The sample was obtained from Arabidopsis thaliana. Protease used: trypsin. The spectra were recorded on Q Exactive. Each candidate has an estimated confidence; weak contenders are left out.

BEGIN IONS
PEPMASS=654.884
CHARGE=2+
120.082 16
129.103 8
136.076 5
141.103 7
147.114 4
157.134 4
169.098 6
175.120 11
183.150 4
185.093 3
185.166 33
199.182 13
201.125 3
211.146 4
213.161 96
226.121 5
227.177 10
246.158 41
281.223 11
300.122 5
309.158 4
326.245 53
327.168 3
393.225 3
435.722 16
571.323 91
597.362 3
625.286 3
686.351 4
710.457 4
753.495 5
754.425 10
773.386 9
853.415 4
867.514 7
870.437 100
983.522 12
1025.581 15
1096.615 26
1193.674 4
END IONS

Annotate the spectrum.
mz,ion
175.12,y1 +R
246.16,y2 +A
571.32,y5 +PLD
686.35,y6 +D
773.39,y7 +S
870.44,y8 +P
435.72,y8++
983.52,y9 +L
1096.62,y10 +L
213.16,b2 +VL
326.25,b3 +L
853.42,y8-NH3
185.17,a2
183.15,internal LP-CO
185.09,internal PS
199.18,internal LL-CO
211.15,internal LP
227.18,internal LL
300.12,internal PSD
625.29,internal PSDPLD

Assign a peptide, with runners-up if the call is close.
VLLLPSDPLDAR (confident)

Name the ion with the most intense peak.
The peak at m/z 870.437 belongs to y8, i.e. the last 8 residues (PSDPLDAR), charge 1+.

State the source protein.
Peptide chain release factor APG3, chloroplastic (APG3, Q8RX79), residues 154 to 165 (other genes whose proteins hold it: 1).